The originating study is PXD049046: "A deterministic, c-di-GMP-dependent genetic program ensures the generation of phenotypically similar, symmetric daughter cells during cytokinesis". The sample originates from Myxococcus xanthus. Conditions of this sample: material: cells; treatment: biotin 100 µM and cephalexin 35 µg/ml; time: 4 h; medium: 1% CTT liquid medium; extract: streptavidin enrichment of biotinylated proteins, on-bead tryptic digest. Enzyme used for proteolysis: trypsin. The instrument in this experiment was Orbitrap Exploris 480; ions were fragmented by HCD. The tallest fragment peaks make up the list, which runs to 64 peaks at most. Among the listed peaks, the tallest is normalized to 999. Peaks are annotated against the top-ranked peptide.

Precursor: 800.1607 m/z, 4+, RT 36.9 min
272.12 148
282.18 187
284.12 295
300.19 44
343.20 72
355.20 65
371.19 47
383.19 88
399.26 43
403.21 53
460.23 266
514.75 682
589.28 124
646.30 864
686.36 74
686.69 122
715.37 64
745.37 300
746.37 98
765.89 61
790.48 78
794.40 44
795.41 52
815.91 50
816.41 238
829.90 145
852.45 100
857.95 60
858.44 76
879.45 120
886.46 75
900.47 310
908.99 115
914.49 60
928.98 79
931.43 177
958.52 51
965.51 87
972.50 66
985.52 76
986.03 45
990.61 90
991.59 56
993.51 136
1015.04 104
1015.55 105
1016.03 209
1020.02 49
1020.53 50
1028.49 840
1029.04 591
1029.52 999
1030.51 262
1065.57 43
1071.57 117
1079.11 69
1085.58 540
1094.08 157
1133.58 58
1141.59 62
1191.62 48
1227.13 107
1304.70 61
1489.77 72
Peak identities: {"b3-H2O+": 282.18, "int(PDA)": 284.12, "b3+": 300.19, "int(SVVG)": 343.20, "int(PDAV)": 383.19, "b4+": 399.26, "y3+": 403.21, "y4+": 460.23, "y10++": 514.75, "y5+": 589.28, "y6+": 646.30, "b18+++": 686.36, "b18+++ isotope": 686.69, "y7+": 745.37, "y8+": 816.41, "b14++": 857.95, "b15++": 914.49, "y9+": 931.43, "b17++": 993.51, "b18-H2O++": 1020.02, "b18-NH3++": 1020.53, "y10+": 1028.49, "b18++": 1029.04, "b19++": 1085.58, "b9+": 1133.58, "b21++": 1191.62, "b22++": 1227.13, "b12-NH3+": 1489.77}
Top hit: ISVVGADK(bio)HPLYHALTGAIPDAVGEGPMR
Conf.: very likely
Competing matches: none
Formula: C142H225N39O41S2
Calculated monoisotopic mass: 3196.6162 Da
Mass error: -0.8 ppm
Matched intensity: 59%
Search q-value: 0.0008
Measured neutral mass: 3196.614 Da
Order not shown by the fragments: I1-V3, G5-H9, P10-A14, T16-G17, P27-R29